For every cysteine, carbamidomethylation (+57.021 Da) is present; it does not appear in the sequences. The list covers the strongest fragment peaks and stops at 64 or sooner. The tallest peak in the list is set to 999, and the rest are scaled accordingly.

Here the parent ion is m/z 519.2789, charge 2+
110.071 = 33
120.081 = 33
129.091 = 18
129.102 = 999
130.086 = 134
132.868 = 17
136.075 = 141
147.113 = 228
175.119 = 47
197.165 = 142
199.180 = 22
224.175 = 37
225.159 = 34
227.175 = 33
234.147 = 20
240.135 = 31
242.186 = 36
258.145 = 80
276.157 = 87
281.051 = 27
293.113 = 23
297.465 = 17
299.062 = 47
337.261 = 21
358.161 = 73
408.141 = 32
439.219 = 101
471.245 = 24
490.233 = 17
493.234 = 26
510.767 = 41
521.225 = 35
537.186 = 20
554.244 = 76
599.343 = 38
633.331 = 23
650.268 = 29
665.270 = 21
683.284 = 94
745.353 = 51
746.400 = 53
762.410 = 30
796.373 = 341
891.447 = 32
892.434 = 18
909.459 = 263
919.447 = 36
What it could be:
* KLLEDYEK | firm, 99%
Modified residues: none
Molecular formula: C47H76N10O16
Backbone bonds with an ion: 7 of 7
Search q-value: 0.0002
Observed mass: 1036.543 Da
Assignments:
129.102 y1-H2O
796.373 y6
909.459 y7
147.113 y1
136.075 Y immonium
130.086 y1-NH3
439.219 y3
683.284 y5
276.157 y2
258.145 y2-H2O
554.244 y4
358.161 int LED
510.767 p-NH3 2+
599.343 b5
224.175 b2-H2O
242.186 b2
521.225 int LEDY
225.159 b2-NH3
227.175 int LL
891.447 b7
408.141 int EDY
762.410 b6
471.245 int LLED
293.113 int YE
199.180 int LL-CO
665.270 y5-H2O
337.261 b3-H2O
234.147 b4-NH3 2+
537.186 int EDYE
892.434 y7-NH3

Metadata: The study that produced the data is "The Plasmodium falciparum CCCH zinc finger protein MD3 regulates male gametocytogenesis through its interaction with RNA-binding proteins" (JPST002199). Enzyme used for proteolysis: trypsin. Fragmentation by HCD.